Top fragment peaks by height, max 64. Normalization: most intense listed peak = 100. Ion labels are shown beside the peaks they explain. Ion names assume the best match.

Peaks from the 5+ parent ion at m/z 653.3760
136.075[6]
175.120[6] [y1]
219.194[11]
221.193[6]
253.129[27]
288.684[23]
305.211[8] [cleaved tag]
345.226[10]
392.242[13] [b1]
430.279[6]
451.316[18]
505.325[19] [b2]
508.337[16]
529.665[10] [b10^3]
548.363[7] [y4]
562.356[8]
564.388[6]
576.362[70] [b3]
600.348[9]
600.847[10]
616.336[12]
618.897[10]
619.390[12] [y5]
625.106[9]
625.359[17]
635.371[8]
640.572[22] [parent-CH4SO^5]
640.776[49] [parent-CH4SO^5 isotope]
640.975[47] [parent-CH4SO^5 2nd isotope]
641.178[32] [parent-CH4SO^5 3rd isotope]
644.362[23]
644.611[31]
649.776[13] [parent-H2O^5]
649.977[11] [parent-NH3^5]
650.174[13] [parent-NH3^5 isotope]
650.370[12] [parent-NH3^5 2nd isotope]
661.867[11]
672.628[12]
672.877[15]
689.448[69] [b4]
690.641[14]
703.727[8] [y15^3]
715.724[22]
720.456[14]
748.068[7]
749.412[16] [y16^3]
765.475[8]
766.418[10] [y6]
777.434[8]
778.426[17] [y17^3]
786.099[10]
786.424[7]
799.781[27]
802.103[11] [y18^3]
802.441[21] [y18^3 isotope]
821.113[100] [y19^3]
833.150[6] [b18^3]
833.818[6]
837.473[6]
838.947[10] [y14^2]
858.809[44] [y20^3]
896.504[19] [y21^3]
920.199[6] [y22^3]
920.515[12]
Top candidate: (itraq8)-SIALIGASHK(itraq8)VERPSNEVM(ox)AFLLR, 0.99
Chemical formula: C131[13C]14H244N40[15N]2O40S | Error: -1.4 ppm | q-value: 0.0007 | Protein: CoA-binding domain-containing protein (PTTT1_LOCUS14080, A0A8J9X1X9) | Protein positions: 19-42 | Order taken from the database: V11-V18, F21-L23

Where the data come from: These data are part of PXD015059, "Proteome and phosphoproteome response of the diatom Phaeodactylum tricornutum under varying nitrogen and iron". The sample comes from Phaeodactylum tricornutum. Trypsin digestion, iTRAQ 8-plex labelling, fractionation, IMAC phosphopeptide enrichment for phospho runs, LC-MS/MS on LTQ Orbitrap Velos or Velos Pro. Conditions of this sample: material: cells. Protein digestion was performed with trypsin. The mass spectrometer was LTQ Orbitrap Velos.